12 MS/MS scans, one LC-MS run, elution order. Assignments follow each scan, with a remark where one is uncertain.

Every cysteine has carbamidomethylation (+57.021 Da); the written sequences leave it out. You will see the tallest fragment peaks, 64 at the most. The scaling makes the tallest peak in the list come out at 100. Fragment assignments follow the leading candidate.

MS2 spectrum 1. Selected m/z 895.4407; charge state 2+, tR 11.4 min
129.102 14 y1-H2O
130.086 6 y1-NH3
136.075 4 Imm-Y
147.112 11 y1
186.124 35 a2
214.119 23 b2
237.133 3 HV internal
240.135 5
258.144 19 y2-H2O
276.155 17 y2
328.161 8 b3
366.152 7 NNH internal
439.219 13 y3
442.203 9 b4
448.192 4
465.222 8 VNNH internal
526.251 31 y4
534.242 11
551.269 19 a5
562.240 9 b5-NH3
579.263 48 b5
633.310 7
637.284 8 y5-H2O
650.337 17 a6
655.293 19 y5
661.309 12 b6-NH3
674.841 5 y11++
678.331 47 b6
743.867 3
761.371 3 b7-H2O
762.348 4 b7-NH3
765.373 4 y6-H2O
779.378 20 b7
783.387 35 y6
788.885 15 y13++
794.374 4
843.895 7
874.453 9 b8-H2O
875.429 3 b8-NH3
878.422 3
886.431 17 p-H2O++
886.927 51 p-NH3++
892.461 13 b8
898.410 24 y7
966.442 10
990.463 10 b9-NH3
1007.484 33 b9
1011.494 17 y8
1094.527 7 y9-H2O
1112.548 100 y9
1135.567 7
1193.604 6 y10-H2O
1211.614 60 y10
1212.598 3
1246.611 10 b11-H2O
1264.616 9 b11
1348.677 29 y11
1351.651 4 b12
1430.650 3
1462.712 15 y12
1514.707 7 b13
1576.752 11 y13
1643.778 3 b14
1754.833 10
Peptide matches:
1. NVNNHVTLDKESYEK [high]
Mods: none
Cleavage: one end was not made by the enzyme

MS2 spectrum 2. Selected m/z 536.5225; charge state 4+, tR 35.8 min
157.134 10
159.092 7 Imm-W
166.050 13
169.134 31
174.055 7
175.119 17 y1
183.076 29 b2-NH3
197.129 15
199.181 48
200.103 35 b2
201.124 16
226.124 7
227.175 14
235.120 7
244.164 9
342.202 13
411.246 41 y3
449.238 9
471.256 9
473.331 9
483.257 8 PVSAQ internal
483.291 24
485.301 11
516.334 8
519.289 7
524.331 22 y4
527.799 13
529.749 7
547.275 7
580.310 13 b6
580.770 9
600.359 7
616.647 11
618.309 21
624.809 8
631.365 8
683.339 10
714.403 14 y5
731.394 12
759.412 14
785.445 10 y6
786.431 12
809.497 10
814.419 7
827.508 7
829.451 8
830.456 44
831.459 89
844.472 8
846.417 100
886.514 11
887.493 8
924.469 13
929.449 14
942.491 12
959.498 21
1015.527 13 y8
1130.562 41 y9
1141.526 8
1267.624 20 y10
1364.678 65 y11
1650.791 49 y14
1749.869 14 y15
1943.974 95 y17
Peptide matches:
1. AQPPVSAQPHDETAW(+3.99)IHVR [fairly high]
Mods: oxidation to kynurenine on W15

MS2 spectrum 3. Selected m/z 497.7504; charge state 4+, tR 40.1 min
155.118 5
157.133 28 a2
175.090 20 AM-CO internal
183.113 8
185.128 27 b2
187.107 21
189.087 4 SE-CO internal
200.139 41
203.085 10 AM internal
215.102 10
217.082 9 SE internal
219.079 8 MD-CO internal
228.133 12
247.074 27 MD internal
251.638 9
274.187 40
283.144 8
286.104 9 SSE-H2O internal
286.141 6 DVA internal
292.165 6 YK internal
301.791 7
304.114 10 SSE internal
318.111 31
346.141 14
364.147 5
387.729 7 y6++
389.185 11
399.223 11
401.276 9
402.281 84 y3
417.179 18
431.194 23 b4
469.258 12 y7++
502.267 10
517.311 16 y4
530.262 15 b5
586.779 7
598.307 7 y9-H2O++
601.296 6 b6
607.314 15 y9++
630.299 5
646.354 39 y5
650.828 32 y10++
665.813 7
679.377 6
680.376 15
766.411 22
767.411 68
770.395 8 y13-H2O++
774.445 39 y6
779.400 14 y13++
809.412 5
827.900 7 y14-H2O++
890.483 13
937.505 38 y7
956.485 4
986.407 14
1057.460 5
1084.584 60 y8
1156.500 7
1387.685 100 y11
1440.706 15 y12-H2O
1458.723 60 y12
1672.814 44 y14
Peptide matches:
1. IAMDVASSEFYKEDVK(+27.99)K [fairly high]
Mods: formylation on K16

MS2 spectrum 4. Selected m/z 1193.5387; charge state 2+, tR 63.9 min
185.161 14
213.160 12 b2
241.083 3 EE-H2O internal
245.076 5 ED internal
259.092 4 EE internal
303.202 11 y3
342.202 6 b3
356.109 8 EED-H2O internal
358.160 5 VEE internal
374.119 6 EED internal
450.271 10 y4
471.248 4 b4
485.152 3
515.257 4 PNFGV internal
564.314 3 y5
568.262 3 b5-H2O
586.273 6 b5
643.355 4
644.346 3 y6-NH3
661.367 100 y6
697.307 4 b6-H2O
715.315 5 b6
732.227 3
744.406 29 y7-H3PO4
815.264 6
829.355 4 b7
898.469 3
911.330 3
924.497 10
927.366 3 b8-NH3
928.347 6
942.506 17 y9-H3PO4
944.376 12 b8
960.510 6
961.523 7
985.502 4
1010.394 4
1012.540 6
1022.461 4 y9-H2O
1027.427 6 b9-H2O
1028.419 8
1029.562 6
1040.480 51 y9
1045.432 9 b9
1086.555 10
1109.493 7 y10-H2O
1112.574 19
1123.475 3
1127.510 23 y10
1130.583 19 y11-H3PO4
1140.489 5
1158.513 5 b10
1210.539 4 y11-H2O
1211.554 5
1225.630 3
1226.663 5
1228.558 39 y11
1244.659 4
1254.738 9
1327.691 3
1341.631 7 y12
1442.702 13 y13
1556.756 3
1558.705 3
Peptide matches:
1. LVEEDENDTITSPTT(+79.97)PNFGVK [high]
Mods: phosphorylation on T15

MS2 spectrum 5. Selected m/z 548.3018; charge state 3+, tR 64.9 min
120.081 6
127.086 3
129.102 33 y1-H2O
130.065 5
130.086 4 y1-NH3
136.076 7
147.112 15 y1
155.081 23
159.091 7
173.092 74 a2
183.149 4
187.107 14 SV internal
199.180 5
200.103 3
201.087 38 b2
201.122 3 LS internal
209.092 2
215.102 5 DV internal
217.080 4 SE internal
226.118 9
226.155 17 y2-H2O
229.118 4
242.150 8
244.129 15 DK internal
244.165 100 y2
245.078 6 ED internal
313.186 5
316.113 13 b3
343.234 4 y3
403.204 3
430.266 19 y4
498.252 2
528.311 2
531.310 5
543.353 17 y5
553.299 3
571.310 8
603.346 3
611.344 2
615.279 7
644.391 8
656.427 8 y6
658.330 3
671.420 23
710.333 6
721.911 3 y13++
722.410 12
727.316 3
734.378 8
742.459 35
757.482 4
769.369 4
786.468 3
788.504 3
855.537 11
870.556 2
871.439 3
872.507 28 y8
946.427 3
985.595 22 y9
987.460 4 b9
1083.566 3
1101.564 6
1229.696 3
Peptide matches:
1. AEDVDKLSELLSVPK [high]
Mods: none
Cleavage: one end was not made by the enzyme

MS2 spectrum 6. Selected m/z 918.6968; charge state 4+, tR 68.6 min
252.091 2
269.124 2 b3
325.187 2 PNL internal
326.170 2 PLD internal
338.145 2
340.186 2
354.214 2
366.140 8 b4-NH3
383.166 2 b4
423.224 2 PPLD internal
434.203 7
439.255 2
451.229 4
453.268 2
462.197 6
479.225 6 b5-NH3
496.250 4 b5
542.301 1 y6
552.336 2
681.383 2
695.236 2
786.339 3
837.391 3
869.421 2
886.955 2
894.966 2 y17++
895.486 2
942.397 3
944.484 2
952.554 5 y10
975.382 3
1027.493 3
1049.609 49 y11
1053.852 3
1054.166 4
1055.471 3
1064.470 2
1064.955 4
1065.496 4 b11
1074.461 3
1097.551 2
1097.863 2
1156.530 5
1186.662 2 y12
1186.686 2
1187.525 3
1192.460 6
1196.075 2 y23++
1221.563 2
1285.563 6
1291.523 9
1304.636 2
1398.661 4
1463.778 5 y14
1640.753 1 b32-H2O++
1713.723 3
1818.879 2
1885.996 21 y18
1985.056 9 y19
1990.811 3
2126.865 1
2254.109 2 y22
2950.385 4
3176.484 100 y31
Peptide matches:
1. NGPNLPGAWSATDHN(-17.03)GDVPPLDYNHPPTIVAPAGAR [very low]

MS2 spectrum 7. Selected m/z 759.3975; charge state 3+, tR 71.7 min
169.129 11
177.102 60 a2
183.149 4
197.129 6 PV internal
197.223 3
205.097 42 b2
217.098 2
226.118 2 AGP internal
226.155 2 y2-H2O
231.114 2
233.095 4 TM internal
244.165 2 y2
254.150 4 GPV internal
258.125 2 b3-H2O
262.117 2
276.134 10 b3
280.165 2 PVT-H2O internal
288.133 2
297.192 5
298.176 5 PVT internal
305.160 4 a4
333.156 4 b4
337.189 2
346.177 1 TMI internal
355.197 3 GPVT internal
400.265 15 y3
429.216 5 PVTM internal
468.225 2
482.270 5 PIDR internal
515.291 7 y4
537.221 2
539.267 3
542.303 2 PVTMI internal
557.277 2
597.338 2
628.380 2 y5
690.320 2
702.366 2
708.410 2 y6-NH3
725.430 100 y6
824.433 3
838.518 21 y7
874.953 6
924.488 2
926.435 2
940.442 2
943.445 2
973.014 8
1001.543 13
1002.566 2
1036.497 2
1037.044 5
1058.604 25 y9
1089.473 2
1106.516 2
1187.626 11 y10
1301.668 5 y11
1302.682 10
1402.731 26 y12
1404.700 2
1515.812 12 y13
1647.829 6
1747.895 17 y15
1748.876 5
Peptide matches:
1. GFAGPVTMITNEGYLPIDRPK [high]
Mods: none
Cleavage: one end was not made by the enzyme

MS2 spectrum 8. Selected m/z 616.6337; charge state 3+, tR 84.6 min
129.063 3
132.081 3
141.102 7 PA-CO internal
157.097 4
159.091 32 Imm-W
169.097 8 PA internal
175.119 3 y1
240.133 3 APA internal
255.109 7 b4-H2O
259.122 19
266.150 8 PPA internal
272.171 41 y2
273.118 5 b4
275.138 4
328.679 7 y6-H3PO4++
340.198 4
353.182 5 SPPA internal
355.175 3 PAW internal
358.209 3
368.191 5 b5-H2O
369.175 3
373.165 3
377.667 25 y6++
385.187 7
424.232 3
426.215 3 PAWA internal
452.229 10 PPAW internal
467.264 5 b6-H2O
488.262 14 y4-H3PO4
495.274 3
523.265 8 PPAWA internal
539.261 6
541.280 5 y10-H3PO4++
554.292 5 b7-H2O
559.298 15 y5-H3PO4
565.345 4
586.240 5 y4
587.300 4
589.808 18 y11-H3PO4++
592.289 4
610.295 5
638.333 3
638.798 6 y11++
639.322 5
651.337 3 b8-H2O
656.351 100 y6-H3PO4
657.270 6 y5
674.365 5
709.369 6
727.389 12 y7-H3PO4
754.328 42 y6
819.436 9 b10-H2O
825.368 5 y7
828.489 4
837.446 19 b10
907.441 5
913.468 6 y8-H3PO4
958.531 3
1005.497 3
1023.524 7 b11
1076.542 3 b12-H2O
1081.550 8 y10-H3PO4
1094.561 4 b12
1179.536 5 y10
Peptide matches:
1. GAGSIVSPPAWAPAFS(+79.97)PR [high]
Mods: phosphorylation on S16

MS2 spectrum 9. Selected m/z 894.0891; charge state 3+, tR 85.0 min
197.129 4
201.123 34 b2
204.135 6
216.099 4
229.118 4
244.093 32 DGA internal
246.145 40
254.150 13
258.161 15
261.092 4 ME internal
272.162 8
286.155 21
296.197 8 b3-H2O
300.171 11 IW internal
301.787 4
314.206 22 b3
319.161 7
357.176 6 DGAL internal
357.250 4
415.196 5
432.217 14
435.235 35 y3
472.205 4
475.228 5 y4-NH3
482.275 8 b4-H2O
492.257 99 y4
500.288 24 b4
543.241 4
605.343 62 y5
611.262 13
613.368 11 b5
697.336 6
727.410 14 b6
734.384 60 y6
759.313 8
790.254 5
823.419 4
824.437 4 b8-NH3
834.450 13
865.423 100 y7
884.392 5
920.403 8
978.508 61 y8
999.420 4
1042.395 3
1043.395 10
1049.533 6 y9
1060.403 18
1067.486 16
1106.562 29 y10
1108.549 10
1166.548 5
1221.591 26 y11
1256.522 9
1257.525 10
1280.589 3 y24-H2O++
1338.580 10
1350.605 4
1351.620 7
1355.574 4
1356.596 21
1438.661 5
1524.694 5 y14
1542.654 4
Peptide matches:
1. TVIWLNGGPGCSSEDGALMEIGPYR via the M+1 peak [fairly high]
2. TVIWLN(+0.98)GGPGCSSEDGALMEIGPYR [very low]
Mods: only the fixed ones

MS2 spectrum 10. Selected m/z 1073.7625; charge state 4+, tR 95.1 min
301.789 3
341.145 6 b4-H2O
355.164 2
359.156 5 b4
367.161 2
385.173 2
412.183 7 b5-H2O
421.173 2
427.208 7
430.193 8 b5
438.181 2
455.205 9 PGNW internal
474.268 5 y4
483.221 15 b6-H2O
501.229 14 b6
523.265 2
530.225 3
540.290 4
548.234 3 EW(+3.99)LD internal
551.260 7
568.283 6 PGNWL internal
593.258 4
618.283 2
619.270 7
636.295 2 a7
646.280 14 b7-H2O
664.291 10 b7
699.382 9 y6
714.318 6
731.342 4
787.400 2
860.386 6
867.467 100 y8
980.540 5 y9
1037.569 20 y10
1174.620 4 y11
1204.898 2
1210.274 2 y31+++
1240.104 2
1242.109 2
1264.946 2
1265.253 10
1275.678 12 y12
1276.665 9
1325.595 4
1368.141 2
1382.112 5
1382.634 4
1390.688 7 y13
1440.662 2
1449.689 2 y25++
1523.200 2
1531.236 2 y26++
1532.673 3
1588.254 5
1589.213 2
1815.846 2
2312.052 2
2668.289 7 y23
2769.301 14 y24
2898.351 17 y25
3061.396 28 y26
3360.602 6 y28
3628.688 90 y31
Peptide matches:
1. AGETAAYPGNWLYETWSESDLKEW(+3.99)LDTHGIPAPQPTTR [very low]
2. AGETAAYPGNWLYETW(+3.99)SESDLKEWLDTHGIPAPQPTTR [very low]

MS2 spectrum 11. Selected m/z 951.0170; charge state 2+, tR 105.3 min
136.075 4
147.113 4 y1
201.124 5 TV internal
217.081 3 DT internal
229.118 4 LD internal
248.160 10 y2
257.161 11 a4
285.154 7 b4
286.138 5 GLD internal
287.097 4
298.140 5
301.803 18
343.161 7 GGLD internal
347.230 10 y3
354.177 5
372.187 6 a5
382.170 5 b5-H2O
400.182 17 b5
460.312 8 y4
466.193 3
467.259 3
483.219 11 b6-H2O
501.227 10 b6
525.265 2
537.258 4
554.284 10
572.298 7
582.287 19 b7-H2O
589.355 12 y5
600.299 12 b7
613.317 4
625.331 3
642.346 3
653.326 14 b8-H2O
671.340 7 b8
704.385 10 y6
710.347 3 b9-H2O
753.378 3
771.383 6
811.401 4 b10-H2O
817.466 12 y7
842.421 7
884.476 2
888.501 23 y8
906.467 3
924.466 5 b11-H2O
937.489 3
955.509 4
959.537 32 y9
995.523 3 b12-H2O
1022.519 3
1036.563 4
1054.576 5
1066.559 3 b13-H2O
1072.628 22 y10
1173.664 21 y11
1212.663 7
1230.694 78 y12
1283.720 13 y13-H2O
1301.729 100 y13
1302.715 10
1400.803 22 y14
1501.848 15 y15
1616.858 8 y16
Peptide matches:
1. GGGLDTVAGTLAALDEIVTK [high]
Mods: none
Cleavage: one end was not made by the enzyme

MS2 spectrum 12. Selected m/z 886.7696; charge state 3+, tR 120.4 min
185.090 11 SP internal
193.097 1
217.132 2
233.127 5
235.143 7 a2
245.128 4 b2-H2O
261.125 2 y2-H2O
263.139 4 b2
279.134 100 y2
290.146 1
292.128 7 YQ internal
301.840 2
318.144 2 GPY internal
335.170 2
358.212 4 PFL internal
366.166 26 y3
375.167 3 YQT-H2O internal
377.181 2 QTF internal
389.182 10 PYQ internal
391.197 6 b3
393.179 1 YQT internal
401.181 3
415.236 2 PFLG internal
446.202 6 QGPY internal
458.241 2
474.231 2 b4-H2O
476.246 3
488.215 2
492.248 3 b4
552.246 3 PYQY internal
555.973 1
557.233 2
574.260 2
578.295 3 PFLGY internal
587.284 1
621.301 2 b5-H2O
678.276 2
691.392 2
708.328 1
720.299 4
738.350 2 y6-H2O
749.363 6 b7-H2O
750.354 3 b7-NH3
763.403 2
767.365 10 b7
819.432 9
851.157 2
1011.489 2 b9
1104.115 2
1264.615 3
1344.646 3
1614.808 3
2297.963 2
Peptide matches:
1. VYQTFGAPFLGYLQGPYQYVSPY [fairly high]
Mods: none
Cleavage: one end was not made by the enzyme

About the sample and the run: Source organism: Sordaria macrospora. Enzymatic digestion was performed using trypsin.